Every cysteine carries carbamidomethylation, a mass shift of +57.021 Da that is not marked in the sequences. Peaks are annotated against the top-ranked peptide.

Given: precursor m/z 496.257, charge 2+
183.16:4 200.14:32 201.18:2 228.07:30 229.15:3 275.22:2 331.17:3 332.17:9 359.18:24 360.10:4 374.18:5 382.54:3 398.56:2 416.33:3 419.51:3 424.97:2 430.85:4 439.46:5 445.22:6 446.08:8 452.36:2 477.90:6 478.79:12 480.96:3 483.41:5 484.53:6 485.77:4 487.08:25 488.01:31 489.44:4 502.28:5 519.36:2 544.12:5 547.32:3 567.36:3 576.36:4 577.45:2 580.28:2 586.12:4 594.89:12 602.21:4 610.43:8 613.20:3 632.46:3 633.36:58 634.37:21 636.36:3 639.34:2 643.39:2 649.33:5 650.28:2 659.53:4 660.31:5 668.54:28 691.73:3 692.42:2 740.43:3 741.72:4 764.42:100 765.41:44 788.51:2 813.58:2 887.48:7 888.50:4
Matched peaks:
m/z 200.14: a2
m/z 228.07: b2
m/z 275.22: y3
m/z 331.17: a3
m/z 332.17: y4
m/z 359.18: b3
m/z 360.10: b3 iso1
m/z 416.33: b4
m/z 445.22: y5
m/z 487.08: precursor-H2O^2
m/z 547.32: b5
m/z 576.36: y6
m/z 633.36: y7
m/z 634.37: y7 iso1
m/z 660.31: b6
m/z 764.42: y8
m/z 765.41: y8 iso1
m/z 788.51: b8
Top candidate: NLMGMLGAGK (0.99)
Theoretical neutral mass: 990.4991 Da | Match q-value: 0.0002 | Neutral mass: 990.499 Da | Order not shown by the fragments: N1-L2, G9-K10

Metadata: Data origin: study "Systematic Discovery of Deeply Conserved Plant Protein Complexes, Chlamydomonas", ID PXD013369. This sample is of Chlamydomonas reinhardtii origin. Sample details: run type: fraction series; strain: UTEX 2337 (cell wall-less); material: whole cells; extract: nuclear extract (CelLytic PN kit); method: size exclusion fractionation (BioSep-SEC-s4000), Orbitrap Fusion; fraction: 27. The digest was prepared with trypsin. MS2 resolution: low (0.5 m/z tolerance).